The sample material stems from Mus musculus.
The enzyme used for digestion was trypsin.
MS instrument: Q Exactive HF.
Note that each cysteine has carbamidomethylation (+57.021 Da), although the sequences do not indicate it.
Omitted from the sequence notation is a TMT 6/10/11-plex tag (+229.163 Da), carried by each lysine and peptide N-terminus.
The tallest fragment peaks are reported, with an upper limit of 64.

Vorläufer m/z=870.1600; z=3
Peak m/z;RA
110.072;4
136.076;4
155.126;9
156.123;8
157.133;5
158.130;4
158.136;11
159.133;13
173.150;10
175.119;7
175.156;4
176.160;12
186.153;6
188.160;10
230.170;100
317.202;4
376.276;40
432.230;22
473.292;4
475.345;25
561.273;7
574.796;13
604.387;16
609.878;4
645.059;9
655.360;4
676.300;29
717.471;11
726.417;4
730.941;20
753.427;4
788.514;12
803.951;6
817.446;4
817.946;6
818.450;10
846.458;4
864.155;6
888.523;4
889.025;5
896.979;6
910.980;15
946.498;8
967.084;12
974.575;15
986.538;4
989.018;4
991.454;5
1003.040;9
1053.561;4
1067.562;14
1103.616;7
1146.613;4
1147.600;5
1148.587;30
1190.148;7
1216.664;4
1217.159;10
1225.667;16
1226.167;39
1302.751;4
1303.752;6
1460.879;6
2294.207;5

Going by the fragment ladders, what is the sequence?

Precursor (3+) at m/z 870.1600: neutral mass 2607.458 Da.

From the C-terminus, the y series, with water plus one proton (19.018) as its origin:
y1 376.276: +357.258 = K(+229.16)
y2 475.345: +99.069 = V
y3 604.387: +129.042 = E
y4 717.471: +113.084 = L/I
y5 788.514: +71.043 = A
y? 974.575: +186.061 = possibly W, or A + D, or E + G
y? 1103.616: +129.041 = E
y? 1460.879: +357.263 = K(+229.16)
The gap from the last y ion to the whole peptide (MH+) is 1147.59, which corresponds to a stretch of undetermined residues

The b-ion series, read from the N-terminus, with a start of 1.007 (one proton):
b1 317.202: +316.195 = S with the terminal +229.16
b2 432.230: +115.028 = D
b3 561.273: +129.043 = E
b4 676.300: +115.027 = D
b6 1148.587: +472.287 = possibly D + K(+229.16)

Partial sequence: SDED<472.287>KE<186.061>ALEVK. Mass does not tell L from I, so L stands for either.

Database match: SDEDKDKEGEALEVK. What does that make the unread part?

The gap of 472.287 is K(tmt)D, calculated 472.285.
The gap of 186.061 is GE, calculated 186.064.
Whole peptide: calculated 2607.441 Da, measured 2607.458.

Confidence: very high
Matched peaks: 230.170 = tag ion | 317.202 = b1 | 376.276 = y1 | 432.230 = b2 | 473.292 = int. DK | 475.345 = y2 | 561.273 = b3 | 574.796 = b6^2+ | 604.387 = y3 | 676.300 = b4 | 717.471 = y4 | 726.417 = y13^3+ | 730.941 = y9^2+ | 753.427 = b7^2+ | 788.514 = y5 | 817.946 = b8^2+ | 818.450 = b8^2+ iso1 | 846.458 = b9^2+ | 864.155 = prec-18^3+ | 910.980 = b10^2+ | 946.498 = b11^2+ | 967.084 = y11^2+ | 974.575 = y7 | 1003.040 = b12^2+ | 1067.562 = b13^2+ | 1103.616 = y8 | 1148.587 = b6 | 1460.879 = y9